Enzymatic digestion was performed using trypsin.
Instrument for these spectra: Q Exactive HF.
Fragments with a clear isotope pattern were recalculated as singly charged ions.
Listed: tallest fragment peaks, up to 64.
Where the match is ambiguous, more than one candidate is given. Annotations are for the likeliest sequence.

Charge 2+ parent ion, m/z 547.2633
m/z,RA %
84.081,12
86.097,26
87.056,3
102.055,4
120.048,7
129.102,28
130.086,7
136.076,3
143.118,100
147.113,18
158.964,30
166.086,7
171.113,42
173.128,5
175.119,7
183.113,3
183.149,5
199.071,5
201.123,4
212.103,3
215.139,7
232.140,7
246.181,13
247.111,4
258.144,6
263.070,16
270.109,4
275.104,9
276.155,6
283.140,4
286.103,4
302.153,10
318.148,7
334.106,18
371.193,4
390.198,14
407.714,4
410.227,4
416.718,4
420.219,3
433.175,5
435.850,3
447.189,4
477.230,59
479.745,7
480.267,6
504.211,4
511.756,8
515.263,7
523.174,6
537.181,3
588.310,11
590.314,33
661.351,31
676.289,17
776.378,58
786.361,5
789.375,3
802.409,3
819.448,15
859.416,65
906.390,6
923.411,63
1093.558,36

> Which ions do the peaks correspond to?
147.113 [y1] | 276.155 [y2] | 390.198 [y3] | 477.230 [y4] | 590.314 [y5] | 661.351 [y6] | 776.378 [y7] | 923.411 [y8] | 171.113 [b2] | 318.148 [b3] | 433.175 [b4] | 504.211 [b5] | 129.102 [y1-18] | 130.086 [y1-17] | 258.144 [y2-18] | 859.416 [y8-64] | 906.390 [y8-17] | 143.118 [a2] | 515.263 [precursor-64(2+)] | 173.128 [internal-IS-28] | 183.113 [internal-IS-18] | 201.123 [internal-IS] | 247.111 [internal-VM(+15.99)] | 263.070 [internal-M(+15.99)D] | 334.106 [internal-M(+15.99)DA] | 447.189 [internal-M(+15.99)DAI] | 84.081 [K-17 immonium] | 86.097 [L/I immonium] | 87.056 [N immonium] | 102.055 [E immonium]

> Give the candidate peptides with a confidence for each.
AVM(+15.99)DAISNEK
Chance of being right: 99%
Runners-up: none

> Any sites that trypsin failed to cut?
No missed sites.

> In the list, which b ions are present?
b2, b3, b4 and b5.

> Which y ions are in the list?
y1, y2, y3, y4, y5, y6, y7 and y8.